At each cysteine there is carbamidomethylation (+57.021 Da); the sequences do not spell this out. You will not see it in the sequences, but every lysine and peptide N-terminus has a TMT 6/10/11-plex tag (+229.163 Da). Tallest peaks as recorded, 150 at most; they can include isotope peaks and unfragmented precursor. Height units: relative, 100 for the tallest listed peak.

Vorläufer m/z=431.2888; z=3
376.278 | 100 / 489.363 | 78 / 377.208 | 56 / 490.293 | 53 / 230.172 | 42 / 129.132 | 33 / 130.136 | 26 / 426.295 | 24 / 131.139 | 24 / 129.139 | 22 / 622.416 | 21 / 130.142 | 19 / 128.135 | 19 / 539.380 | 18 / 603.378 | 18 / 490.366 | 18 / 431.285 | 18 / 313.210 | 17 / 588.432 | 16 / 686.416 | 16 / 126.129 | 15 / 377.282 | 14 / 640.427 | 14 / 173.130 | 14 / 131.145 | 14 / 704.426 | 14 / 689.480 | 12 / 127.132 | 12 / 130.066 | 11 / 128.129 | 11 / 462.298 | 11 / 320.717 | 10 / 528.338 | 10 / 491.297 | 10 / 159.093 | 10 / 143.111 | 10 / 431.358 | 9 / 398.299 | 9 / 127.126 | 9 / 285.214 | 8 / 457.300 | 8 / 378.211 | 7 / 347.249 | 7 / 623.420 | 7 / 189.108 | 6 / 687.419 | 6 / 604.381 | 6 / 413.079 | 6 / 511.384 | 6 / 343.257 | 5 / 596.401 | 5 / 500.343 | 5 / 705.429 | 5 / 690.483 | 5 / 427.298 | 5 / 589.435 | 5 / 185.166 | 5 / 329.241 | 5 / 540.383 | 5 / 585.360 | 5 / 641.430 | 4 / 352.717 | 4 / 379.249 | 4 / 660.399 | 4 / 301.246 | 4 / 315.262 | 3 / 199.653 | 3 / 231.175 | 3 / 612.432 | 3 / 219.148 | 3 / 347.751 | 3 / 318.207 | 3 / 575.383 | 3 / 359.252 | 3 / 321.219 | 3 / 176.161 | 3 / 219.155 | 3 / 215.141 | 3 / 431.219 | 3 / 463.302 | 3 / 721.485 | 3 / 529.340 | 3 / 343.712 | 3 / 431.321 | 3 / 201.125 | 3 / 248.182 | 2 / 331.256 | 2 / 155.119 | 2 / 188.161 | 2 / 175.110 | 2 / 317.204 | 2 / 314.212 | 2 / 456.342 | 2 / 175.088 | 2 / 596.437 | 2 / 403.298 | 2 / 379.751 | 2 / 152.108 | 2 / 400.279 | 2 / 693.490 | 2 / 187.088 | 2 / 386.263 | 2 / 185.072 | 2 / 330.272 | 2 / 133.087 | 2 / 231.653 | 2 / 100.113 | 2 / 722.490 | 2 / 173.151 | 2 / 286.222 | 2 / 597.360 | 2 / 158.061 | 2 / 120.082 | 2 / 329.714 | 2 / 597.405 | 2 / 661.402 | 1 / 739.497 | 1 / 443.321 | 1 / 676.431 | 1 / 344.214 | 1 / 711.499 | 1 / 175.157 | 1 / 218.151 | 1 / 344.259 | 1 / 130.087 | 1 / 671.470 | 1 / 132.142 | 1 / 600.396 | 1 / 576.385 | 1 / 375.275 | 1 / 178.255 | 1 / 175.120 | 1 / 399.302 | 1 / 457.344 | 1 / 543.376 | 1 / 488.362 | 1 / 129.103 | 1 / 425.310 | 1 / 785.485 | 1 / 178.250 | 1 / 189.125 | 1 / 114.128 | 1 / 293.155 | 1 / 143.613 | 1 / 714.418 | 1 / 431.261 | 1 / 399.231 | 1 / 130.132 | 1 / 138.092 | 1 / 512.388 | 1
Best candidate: M(+15.99)LLTVIK (99%)
Theoretical neutral mass: 1290.8351 Da
Share of listed intensity explained: 70%
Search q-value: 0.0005
Taxon: Desulfitobacterium hafniense
Precursor neutral mass: 1290.845 Da
Order taken from the database: none
Fragment assignments: reporter ion at 126.129, reporter ion at 127.126, reporter ion at 127.132, reporter ion at 128.129, reporter ion at 128.135, reporter ion at 129.132, reporter ion at 129.139, reporter ion at 130.132, reporter ion at 130.136, reporter ion at 130.142, reporter ion at 131.139, reporter ion at 131.145, reporter ion 13C at 132.142, int(TV-28) at 173.130, int(TV) at 201.125, int(LT) at 215.141, tag ion at 230.172, tag ion 13C at 231.175, int(LTV) at 314.212, y1-17 at 359.252, y1 at 376.278, b1 at 377.208, y1 13C at 377.282, b1 13C at 378.211, b2-64 at 426.295, int(LLTV) at 427.298, a2 at 462.298, a2 13C at 463.302, y2 at 489.363, b2 at 490.293, y2 13C at 490.366, b2 13C at 491.297, b3-64 at 539.380, b3-64 13C at 540.383, a3 at 575.383, a3 13C at 576.385, y3 at 588.432, y3 13C at 589.435, b3 at 603.378, b3 13C at 604.381, b4-64 at 640.427, b4-64 13C at 641.430, y4-18 at 671.470, a4 at 676.431, b4-18 at 686.416, b4-18 13C at 687.419, y4 at 689.480, y4 13C at 690.483, b4 at 704.426, b4 13C at 705.429, b5-64 at 739.497, b5-18 at 785.485

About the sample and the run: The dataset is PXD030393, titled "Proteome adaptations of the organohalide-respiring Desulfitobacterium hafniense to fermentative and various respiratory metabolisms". The sample comes from Desulfitobacterium hafniense DCB-2. Sample conditions: strain: DCB-2; material: cells; extract: OFF-Gel peptide fraction; fraction: 12. The peptides come from proteins digested with trypsin. Instrument used: Orbitrap Fusion Lumos. Fragmentation used: HCD.